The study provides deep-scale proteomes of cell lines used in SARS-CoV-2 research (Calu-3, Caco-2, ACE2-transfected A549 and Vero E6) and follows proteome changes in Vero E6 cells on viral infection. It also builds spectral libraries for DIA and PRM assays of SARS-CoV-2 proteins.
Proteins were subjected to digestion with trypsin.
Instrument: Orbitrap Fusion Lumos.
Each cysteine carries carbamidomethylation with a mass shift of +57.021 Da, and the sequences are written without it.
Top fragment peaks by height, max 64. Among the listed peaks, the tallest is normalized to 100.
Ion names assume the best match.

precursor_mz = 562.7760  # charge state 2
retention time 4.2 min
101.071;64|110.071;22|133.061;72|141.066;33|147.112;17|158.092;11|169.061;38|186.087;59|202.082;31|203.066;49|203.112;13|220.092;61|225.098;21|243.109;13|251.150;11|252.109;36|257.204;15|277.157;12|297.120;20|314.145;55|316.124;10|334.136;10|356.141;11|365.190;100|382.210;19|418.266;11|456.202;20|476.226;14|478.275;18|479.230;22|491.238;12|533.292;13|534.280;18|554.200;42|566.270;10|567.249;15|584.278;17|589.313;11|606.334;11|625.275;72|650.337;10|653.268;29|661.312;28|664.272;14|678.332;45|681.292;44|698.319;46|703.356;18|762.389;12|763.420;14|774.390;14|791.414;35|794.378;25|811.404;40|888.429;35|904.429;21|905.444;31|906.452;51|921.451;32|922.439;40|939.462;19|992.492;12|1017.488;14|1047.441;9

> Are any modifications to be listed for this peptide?
No modification to report.

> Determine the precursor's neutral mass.
Evaluating 2 × (m/z − 1.00728) gives 1123.537 Da.

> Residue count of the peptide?
The peptide has 10 residues.

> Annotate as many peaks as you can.
y1 at 133.061 | y2 at 220.092 | y3 at 334.136 | y5 at 584.278 | y6 at 698.319 | y7 at 811.404 | y8 at 939.462 | b2 at 186.087 | b3 at 314.145 | b6 at 678.332 | b7 at 791.414 | b9 at 992.492 | y2-H2O at 202.082 | y2-NH3 at 203.066 | y3-H2O at 316.124 | y5-H2O at 566.270 | y5-NH3 at 567.249 | y6-NH3 at 681.292 | y7-NH3 at 794.378 | y8-H2O at 921.451 | y8-NH3 at 922.439 | b2-NH3 at 169.061 | b3-NH3 at 297.120 | b7-NH3 at 774.390 | b8-NH3 at 888.429 | a2 at 158.092 | a6 at 650.337 | a7 at 763.420 | internal NQ at 243.109 | internal HI at 251.150 | internal NH at 252.109 | internal INH at 365.190 | internal INHI at 478.275 | immonium Q at 101.071 | immonium H at 110.071

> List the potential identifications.
ANQINHINSN 99%

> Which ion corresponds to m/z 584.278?
You are looking at y5 at m/z 584.278, which corresponds to the last 5 residues (HINSN), charge 1+.

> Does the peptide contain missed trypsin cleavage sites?
No, none.

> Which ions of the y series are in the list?
y1, y2, y3, y5, y6, y7 and y8.